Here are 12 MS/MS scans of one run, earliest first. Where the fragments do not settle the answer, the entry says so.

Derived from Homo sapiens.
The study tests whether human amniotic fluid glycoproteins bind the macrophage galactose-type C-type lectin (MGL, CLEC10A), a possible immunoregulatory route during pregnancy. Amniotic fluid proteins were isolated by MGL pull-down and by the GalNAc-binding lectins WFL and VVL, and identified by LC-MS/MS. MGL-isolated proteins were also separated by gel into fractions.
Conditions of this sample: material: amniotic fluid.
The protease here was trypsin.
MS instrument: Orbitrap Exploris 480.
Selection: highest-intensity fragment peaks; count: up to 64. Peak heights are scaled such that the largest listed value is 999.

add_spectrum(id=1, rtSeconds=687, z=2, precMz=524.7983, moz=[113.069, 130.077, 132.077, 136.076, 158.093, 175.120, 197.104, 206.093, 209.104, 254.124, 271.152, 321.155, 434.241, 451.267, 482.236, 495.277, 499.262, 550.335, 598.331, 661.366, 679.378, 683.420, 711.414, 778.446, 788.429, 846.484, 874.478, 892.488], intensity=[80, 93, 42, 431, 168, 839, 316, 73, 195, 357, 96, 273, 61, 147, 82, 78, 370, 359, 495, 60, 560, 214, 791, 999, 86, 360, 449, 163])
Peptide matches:
#1 (+57.02)-GRVEVLYR (moderate, 75%)
#2 something else (very low, 25%)
Precursor neutral mass: 1047.582 Da
Ions assigned:
y1	175.12
y3	451.27
y4	550.34
y5	679.38
y6	778.45
b2	271.15
b4	499.26
b5	598.33
b6	711.41
b7	874.48
y1-NH3	158.09
y2-NH3	321.16
y3-NH3	434.24
y5-H2O	661.37
b2-NH3	254.12
b4-NH3	482.24
a6	683.42
a7	846.48
imm(Y)	136.08

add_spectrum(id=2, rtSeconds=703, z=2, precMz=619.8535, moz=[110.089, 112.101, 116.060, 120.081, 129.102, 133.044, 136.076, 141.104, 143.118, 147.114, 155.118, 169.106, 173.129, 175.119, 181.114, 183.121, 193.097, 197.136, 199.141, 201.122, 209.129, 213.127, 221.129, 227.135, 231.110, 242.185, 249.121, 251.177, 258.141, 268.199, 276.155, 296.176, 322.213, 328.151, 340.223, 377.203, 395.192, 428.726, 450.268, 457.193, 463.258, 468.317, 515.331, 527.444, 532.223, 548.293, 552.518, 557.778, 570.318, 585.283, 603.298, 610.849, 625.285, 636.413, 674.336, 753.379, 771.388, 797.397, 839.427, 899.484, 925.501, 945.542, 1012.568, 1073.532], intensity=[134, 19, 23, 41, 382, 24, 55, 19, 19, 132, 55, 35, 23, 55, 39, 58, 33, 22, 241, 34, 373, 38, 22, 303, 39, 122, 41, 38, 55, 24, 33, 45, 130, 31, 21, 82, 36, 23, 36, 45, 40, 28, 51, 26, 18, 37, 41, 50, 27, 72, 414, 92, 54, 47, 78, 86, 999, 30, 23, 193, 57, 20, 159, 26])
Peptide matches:
#1 (+26.02)-VTIKPAPETEK (moderate, 75%)
#2 something else (very low, 25%)
Precursor neutral mass: 1237.692 Da
Ions assigned:
y1	147.11
y2	276.16
y3	377.20
y5	603.30
y6	674.34
y7	771.39
y8	899.48
y9	1012.57
b3	340.22
b4	468.32
b6	636.41
y1-H2O	129.10
y5-H2O	585.28
y7-H2O	753.38
b2-H2O	209.13
b3-H2O	322.21
b9-H2O	945.54
parent-H2O++	610.85
int. IK	242.19
int. PET	328.15
int. PAPE	395.19
int. PETE	457.19
int. PAPETE	625.29

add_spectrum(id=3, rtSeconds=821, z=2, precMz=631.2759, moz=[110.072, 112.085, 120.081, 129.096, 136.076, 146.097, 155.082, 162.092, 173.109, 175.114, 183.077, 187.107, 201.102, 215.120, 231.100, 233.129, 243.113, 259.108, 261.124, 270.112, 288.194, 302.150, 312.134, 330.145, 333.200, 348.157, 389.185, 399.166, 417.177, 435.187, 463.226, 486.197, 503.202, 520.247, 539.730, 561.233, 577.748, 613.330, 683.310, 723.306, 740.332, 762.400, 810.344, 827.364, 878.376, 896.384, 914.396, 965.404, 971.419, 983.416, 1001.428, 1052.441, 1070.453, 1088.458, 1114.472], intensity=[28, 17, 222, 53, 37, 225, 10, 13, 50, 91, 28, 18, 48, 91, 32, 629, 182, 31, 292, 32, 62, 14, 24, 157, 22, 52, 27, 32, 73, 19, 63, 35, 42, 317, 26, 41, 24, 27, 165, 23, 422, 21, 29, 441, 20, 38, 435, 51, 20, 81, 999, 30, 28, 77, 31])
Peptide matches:
#1 (+26.02)-FSSSSGYGGGSSR (high, 85%)
#2 something else (very low, 15%)
Modified residues: an acetaldehyde adduct on the N-terminus; Backbone bonds with an ion: 8 of 12; Taxon: Homo sapiens; Precursor neutral mass: 1260.537 Da
Ions assigned:
y5	463.23
y6	520.25
y7	683.31
y8	740.33
y9	827.36
y10	914.40
y11	1001.43
y12	1088.46
b2	261.12
b3	348.16
b4	435.19
y8-NH3	723.31
y9-NH3	810.34
y10-H2O	896.38
y11-H2O	983.42
y12-H2O	1070.45
b2-H2O	243.11
b3-H2O	330.15
b4-H2O	417.18
b6-H2O	561.23
a1	146.10
a2	233.13
imm(F)	120.08
imm(Y)	136.08

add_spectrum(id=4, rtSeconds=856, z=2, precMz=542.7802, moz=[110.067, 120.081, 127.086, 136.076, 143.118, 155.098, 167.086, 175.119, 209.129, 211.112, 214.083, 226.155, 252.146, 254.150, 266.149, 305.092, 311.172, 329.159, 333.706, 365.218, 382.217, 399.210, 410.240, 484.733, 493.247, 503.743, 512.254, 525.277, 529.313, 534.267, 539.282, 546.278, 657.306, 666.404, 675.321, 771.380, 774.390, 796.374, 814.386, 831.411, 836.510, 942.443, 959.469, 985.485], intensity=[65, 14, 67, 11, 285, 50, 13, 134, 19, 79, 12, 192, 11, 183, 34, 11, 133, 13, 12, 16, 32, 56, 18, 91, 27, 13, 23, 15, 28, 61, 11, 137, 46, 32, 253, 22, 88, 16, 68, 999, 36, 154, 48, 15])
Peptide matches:
#1 (+26.02)-VQGVEFSHR (high, 85%)
#2 something else (very low, 15%)
Modified residues: an acetaldehyde adduct on the N-terminus; Backbone bonds with an ion: 7 of 8; Taxon: Homo sapiens; Precursor neutral mass: 1083.546 Da
Ions assigned:
y1	175.12
y3	399.21
y4	546.28
y5	675.32
y6	774.39
y7	831.41
y8	959.47
b2	254.15
b3	311.17
b4	410.24
b5	539.28
y5-H2O	657.31
y5-H2O++	329.16
y7-NH3	814.39
y8-NH3	942.44
a2	226.16
parent-NH3++	534.27
imm(F)	120.08

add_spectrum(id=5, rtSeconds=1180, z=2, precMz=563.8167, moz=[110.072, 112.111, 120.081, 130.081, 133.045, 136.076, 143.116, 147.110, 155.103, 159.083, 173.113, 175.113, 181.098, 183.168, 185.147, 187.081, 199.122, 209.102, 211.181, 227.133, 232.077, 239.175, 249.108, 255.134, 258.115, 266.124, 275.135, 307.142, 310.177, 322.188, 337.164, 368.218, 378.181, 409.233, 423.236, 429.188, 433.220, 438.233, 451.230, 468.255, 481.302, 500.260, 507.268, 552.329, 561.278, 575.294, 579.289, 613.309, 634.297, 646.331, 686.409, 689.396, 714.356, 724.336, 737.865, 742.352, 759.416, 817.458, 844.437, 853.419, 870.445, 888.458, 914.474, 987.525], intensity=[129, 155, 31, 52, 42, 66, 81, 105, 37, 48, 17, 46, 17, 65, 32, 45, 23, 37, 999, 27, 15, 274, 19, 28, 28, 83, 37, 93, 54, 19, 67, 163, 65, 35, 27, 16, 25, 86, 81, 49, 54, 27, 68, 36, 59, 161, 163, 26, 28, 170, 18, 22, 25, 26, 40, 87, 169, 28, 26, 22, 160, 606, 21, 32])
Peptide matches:
#1 (+26.02)-LVELAHQYK (moderate, 80%)
#2 something else (very low, 20%)
Precursor neutral mass: 1125.619 Da
Ions assigned:
y2	310.18
y3	438.23
y4	575.29
y5	646.33
y6	759.42
y7	888.46
y8	987.53
b2	239.18
b3	368.22
b4	481.30
b6	689.40
b7	817.46
b7++	409.23
y7-H2O	870.45
a1	112.11
a2	211.18
int. AH	209.10
int. HQ	266.12
int. LAH	322.19
int. AHQ	337.16
int. HQY	429.19
int. ELAH	451.23
imm(H)	110.07
imm(Y)	136.08

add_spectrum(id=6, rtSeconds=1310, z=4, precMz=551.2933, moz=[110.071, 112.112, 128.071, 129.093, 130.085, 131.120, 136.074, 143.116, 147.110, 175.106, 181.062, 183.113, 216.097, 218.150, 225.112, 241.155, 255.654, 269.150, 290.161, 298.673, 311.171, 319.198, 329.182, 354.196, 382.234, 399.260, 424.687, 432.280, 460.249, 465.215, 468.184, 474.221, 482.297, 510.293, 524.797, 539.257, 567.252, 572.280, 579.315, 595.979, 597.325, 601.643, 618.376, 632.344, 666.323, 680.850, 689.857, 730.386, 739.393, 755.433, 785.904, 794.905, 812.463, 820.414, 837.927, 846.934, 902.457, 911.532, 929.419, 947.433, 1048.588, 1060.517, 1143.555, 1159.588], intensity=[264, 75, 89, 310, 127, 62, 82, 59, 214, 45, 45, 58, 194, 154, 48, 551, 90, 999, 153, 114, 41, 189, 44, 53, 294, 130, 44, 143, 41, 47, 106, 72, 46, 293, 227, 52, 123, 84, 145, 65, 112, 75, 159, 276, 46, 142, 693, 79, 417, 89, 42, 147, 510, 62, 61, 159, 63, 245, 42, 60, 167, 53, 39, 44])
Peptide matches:
#1 (+26.02)-LEIQSQVDSQHVGHSVLTAK (high, 85%)
#2 something else (very low, 15%)
Modified residues: an acetaldehyde adduct on the N-terminus; Backbone bonds with an ion: 14 of 19; Taxon: Homo sapiens; Precursor neutral mass: 2201.144 Da
Ions assigned:
y2	218.15
y3	319.20
y4	432.28
y6	618.38
y8	812.46
y9	911.53
y10	1048.59
y10++	524.80
y12++	632.34
y13++	689.86
y14++	739.39
y16++	846.93
b2	269.15
b3	382.23
b4	510.29
b5	597.33
y1-NH3	130.09
y13-H2O++	680.85
y14-H2O++	730.39
y15-NH3++	794.91
y16-H2O++	837.93
y17-NH3++	902.46
b5-H2O	579.32
a1	112.11
a2	241.16
a4	482.30
int. QS	216.10
int. IQS-H2O	311.17
int. IQS	329.18
int. DSQH	468.18
imm(H)	110.07

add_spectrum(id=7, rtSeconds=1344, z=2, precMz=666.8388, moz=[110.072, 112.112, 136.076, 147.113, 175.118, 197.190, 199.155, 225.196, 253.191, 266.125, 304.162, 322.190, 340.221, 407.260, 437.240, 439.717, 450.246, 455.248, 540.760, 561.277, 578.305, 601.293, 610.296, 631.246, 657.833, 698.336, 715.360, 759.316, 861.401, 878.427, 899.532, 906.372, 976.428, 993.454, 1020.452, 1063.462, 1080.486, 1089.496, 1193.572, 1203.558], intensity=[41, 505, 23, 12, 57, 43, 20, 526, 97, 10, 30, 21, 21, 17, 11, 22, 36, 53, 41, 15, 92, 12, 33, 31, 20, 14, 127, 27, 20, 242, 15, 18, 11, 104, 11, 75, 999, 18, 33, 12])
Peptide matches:
#1 (+26.02)-IISDYHQQFR (high, 85%)
#2 something else (very low, 15%)
Modified residues: an acetaldehyde adduct on the N-terminus; Backbone bonds with an ion: 9 of 9; Taxon: Homo sapiens; Precursor neutral mass: 1331.663 Da
Ions assigned:
y1	175.12
y2	322.19
y3	450.25
y4	578.31
y5	715.36
y6	878.43
y6++	439.72
y7	993.45
y8	1080.49
y9	1193.57
b2	253.19
b3	340.22
b4	455.25
y4-NH3	561.28
y5-NH3	698.34
y6-NH3	861.40
y7-NH3	976.43
y8-NH3	1063.46
b4-H2O	437.24
a1	112.11
a2	225.20
parent-H2O++	657.83
int. HQ	266.13
imm(H)	110.07
imm(Y)	136.08

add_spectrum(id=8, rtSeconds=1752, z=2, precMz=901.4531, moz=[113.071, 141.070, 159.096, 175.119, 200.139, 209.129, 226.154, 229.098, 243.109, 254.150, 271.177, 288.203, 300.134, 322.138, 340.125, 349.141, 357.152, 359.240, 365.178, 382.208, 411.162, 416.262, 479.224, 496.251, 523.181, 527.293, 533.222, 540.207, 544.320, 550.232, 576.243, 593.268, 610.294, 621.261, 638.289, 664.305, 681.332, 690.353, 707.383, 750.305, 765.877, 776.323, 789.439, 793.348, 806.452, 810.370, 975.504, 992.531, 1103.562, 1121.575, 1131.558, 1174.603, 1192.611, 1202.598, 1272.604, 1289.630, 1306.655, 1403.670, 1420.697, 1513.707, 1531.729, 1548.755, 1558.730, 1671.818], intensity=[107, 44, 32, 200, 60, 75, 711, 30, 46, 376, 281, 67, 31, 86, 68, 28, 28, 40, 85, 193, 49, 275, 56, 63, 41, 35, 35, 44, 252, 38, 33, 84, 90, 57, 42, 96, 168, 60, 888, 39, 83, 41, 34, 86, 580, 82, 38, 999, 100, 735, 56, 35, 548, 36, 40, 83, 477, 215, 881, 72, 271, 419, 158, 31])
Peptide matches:
#1 (+26.02)-NLQNNAEWVYQGAIR (moderate, 70%)
#2 something else (very low, 30%)
Precursor neutral mass: 1800.892 Da
Ions assigned:
y1	175.12
y2	288.20
y3	359.24
y4	416.26
y5	544.32
y6	707.38
y7	806.45
y8	992.53
y9	1121.58
y10	1192.61
y11	1306.66
y12	1420.70
y13	1548.76
b2	254.15
b3	382.21
b4	496.25
b5	610.29
b6	681.33
b7	810.37
y2-NH3	271.18
y5-NH3	527.29
y6-NH3	690.35
y8-NH3	975.50
y9-H2O	1103.56
y10-H2O	1174.60
y11-NH3	1289.63
y12-NH3	1403.67
y13-NH3	1531.73
y13-H2O++	765.88
b3-NH3	365.18
b4-NH3	479.22
b5-NH3	593.27
b6-NH3	664.31
b7-NH3	793.35
a1	113.07
a2	226.15
int. QN	243.11
int. QNN	357.15

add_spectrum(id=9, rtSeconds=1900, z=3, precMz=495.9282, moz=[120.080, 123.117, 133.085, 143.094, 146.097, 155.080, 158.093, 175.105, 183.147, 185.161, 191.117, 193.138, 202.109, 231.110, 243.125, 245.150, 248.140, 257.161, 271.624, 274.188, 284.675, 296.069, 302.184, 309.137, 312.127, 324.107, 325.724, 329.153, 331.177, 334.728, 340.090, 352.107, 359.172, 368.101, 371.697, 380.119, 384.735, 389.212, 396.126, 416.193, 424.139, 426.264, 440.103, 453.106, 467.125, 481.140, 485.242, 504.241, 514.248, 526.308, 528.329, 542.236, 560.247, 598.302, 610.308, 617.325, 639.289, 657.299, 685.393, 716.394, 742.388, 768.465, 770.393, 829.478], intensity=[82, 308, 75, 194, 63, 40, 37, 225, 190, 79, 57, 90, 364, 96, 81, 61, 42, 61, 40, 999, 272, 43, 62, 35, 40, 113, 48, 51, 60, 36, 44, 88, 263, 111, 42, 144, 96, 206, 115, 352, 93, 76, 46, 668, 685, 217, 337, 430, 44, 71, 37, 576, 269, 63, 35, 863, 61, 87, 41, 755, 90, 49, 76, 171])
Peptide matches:
#1 (+26.02)-FGQGSGPIVLDDVR (high, 90%)
Modified residues: an acetaldehyde adduct on the N-terminus; Backbone bonds with an ion: 10 of 13; Taxon: Homo sapiens; Precursor neutral mass: 1484.763 Da
Ions assigned:
y2	274.19
y3	389.21
y4	504.24
y5	617.33
y6	716.39
y7	829.48
b2	231.11
b3	359.17
b4	416.19
b6	560.25
b7	657.30
y1-NH3	158.09
y2-NH3	257.16
b6-H2O	542.24
b7-H2O	639.29
a1	146.10
a3	331.18
int. GP	155.08
imm(F)	120.08

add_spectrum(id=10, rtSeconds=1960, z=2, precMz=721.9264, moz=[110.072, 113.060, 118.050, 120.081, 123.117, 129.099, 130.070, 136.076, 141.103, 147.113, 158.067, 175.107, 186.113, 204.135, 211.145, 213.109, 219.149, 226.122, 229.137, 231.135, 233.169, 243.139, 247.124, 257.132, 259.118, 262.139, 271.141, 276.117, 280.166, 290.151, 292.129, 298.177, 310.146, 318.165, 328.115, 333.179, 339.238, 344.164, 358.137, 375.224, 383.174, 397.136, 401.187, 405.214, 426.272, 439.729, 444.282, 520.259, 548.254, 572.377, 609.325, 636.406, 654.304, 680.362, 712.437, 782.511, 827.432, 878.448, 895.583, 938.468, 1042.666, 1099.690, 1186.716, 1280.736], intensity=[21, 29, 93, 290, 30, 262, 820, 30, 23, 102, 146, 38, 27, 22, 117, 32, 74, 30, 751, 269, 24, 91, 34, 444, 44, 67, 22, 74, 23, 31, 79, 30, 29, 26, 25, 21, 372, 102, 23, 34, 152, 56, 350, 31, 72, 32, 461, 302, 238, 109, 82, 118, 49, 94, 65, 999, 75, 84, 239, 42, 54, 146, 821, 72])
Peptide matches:
#1 (+26.02)-MVSGFIPLKPTVK (high, 85%)
#2 something else (very low, 15%)
Modified residues: an acetaldehyde adduct on the N-terminus; Backbone bonds with an ion: 8 of 12; Precursor neutral mass: 1441.838 Da
Ions assigned:
y1	147.11
y4	444.28
y5	572.38
y7	782.51
y9	1042.67
y10	1099.69
y11	1186.72
b2	257.13
b3	344.16
b4	401.19
b5	548.25
y4-H2O	426.27
b4-H2O	383.17
a1	130.07
a2	229.14
a5	520.26
int. IP	211.15
int. PTV-H2O	280.17
int. SGF	292.13
int. PTV	298.18
int. PLK	339.24
int. SGFI	405.21
int. PLKPTV	636.41
imm(F)	120.08

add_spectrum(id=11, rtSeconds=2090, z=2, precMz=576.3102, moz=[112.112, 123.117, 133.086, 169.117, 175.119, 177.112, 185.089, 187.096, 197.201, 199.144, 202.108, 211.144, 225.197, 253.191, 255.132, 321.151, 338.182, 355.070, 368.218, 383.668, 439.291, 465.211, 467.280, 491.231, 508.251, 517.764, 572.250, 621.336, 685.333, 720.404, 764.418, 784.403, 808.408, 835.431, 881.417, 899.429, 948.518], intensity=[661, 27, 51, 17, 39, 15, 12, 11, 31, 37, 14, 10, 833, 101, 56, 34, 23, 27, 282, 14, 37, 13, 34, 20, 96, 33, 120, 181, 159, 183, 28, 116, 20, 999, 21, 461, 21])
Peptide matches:
#1 (+26.02)-LIDVISM(+15.99)YR (high, 85%)
#2 something else (very low, 15%)
Modified residues: an acetaldehyde adduct on the N-terminus and oxidation on M7; Backbone bonds with an ion: 6 of 8; Taxon: Homo sapiens; Precursor neutral mass: 1150.606 Da
Ions assigned:
y1	175.12
y2	338.18
y4	572.25
y5	685.33
y6	784.40
y7	899.43
b2	253.19
b3	368.22
y4-CH4SO	508.25
y5-CH4SO	621.34
y6-CH4SO	720.40
y7-CH4SO	835.43
y7-H2O	881.42
y8-CH4SO	948.52
a1	112.11
a2	225.20

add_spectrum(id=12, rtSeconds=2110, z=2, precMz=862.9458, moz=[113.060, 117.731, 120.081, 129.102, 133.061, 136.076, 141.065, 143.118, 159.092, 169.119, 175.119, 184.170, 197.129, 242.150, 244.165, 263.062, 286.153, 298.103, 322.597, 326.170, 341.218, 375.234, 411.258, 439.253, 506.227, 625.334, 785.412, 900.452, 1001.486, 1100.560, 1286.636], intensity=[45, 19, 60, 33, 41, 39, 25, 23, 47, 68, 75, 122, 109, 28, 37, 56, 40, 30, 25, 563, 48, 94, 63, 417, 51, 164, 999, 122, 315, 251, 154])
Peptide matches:
#1 (+26.02)-LGELWVTDPTPDSLR (high, 90%)
Modified residues: an acetaldehyde adduct on the N-terminus; Backbone bonds with an ion: 9 of 14; Taxon: Homo sapiens; Precursor neutral mass: 1723.877 Da
Ions assigned:
y1	175.12
y3	375.23
y7	785.41
y8	900.45
y9	1001.49
y10	1100.56
y11	1286.64
b2	197.13
b3	326.17
b4	439.25
b5	625.33
a4	411.26
int. WV	286.15
imm(W)	159.09